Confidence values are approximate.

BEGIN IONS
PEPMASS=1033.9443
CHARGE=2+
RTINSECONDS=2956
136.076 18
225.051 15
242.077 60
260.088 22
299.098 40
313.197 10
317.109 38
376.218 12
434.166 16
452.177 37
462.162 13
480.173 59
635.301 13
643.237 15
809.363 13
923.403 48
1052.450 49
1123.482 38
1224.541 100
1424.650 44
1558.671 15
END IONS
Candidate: [+57.0215]-DSGYYSLTAENSSGSDTQK
ID confidence: more likely than not, 75%
Close rivals: something else (less likely, 25%)
Ions assigned: y12 1224.541, b2-18 242.077, b4 480.173, y10 1052.450, y9 923.403, y14 1424.650, b3-18 299.098, y11 1123.482, b3 317.109, a4 452.177, b2 260.088, Imm-Y 136.076, b5 643.237, y8 809.363, y6 635.301, b4-18 462.162, y3 376.218

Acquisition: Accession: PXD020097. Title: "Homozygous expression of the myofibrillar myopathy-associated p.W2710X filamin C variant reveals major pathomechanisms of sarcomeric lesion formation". The sample was obtained from Mus musculus. Sample details: material: soleus muscle fiber sarcoplasm, laser-microdissected; extract: tryptic digest. The enzyme used for digestion was trypsin. Which instrument? Q Exactive.